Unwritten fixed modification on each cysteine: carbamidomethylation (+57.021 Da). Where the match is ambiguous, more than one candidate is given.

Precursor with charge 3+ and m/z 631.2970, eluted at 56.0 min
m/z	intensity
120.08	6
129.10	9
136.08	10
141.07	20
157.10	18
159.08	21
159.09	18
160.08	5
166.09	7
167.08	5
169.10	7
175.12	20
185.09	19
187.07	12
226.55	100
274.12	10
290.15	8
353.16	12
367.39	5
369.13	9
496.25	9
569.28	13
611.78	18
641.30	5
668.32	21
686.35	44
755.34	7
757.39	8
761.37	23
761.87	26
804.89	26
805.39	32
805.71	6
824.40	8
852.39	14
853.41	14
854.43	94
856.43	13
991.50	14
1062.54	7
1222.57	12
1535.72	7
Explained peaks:
157.10 → internal PS-CO
159.08 → a2
159.09 → Imm-W
167.08 → internal PS-H2O
169.10 → internal PA
175.12 → y1
185.09 → internal PS
187.07 → b2
274.12 → internal SW
290.15 → y2
369.13 → internal CAH
496.25 → y9(2+)
569.28 → y15(3+)
611.78 → y11(2+)
668.32 → y12(2+)
686.35 → y6
757.39 → y7
761.37 → y13(2+)
761.87 → y13(2+) 13C
804.89 → y14(2+)
805.39 → y14(2+) 13C
853.41 → y15(2+)
854.43 → y8
991.50 → y9
1062.54 → y10
1222.57 → y11
Top hit: ADPSWLCAHPAPGLEDR
P(correct): 99%
Bonds covered: 12 of 16; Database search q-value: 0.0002; Order taken from the database: A1-D2, P12-E15

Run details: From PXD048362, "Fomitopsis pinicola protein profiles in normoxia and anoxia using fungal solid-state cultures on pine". Species sampled: Fomitopsis pinicola. Digestion protease: trypsin. Tandem mass spectra were obtained on Orbitrap Exploris 480.